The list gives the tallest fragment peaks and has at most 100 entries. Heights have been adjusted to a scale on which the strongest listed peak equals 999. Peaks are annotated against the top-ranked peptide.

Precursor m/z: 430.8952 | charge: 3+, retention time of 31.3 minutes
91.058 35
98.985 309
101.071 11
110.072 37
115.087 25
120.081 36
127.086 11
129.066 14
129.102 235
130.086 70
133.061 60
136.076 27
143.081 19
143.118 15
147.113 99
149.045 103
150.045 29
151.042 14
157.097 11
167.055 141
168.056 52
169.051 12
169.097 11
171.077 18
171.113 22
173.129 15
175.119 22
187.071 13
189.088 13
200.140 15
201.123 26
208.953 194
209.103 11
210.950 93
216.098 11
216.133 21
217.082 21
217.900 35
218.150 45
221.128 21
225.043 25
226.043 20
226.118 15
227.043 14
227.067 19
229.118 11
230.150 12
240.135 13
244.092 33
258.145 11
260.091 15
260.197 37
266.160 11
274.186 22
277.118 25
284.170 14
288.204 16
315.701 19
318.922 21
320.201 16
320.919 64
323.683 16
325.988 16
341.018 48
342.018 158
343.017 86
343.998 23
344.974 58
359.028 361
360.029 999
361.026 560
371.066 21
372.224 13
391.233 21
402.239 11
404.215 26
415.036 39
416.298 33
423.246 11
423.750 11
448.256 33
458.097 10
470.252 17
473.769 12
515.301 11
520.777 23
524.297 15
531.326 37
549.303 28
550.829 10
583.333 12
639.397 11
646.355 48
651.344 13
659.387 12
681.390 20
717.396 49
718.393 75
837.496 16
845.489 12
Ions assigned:
147.113  y1
391.233  y3
448.256  y4
549.303  y5
646.355  y6
323.683  y6^2
717.396  y7
845.489  y8
423.246  y8^2
473.769  y9^2
524.297  y10^2
244.092  b2
129.102  y1-18
130.086  y1-17
227.067  b2-17
216.098  a2
101.071  Imm-Q
120.081  Imm-F
423.750  y8^2+i
First choice: DQTTKAPTGPFK [probable]
PTMs: none; Chemical formula: C57H91N15O19; Theoretical neutral mass: 1289.6616 Da; Intensity explained: 14%; Cleavages seen: 9 of 11; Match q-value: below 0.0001; Protein: Tropomodulin-1 (Tmod1, P49813); Protein's organism: Mus musculus

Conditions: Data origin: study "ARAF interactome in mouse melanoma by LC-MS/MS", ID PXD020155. Derived from Mus musculus. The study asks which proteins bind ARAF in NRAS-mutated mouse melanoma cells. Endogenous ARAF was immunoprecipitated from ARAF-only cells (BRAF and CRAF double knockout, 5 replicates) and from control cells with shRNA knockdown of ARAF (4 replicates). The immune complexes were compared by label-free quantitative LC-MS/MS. Sample details: strain: NRAS-mutated mouse melanoma cells; material: cultured melanoma cells; medium: HAM F-12 with 10% fetal bovine serum; extract: anti-ARAF immunoprecipitation, on-bead tryptic digest. The sample was digested using trypsin. The peptide ions were fragmented by HCD; the mass spectrometer was Q Exactive HF-X.